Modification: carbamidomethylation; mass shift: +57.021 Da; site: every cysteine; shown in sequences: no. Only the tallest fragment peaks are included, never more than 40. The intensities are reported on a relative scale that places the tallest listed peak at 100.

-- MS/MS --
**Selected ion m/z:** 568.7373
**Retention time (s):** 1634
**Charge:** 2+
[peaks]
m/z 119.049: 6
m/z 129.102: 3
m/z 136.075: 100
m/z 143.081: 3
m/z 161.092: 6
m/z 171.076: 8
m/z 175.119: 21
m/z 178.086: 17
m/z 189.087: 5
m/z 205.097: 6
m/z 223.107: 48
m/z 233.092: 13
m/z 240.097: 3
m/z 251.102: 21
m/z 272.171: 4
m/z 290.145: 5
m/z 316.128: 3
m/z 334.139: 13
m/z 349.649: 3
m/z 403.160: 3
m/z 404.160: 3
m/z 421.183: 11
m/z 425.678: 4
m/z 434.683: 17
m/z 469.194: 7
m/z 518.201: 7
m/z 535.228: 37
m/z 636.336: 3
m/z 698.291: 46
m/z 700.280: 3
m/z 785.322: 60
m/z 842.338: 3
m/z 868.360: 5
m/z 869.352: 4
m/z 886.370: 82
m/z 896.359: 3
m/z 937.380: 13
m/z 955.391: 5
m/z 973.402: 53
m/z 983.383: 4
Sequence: YSTSYNMDR (very strong)
Molecular formula: C47H69N13O18S
Source protein: 11-beta-hydroxysteroid dehydrogenase 1 (HSD11B1, P28845)
Location: 280-288
Taxon: Homo sapiens
Precursor neutral mass: 1135.460 Da
Fragment assignments: 136.075 = Y immonium | 161.092 = internal ST-28 | 171.076 = internal ST-18 | 175.119 = y1 | 189.087 = internal ST | 223.107 = a2 | 233.092 = b2-18 | 251.102 = b2 | 290.145 = y2 | 334.139 = b3-18 | 349.649 = y5^2 | 404.160 = y3-17 | 421.183 = y3 | 434.683 = y7-18^2 | 518.201 = y4-17 | 535.228 = y4 | 698.291 = y5 | 785.322 = y6 | 868.360 = y7-18 | 869.352 = y7-17 | 886.370 = y7 | 955.391 = y8-18 | 973.402 = y8

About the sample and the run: Organism(s): Homo sapiens. Fragmentation by HCD.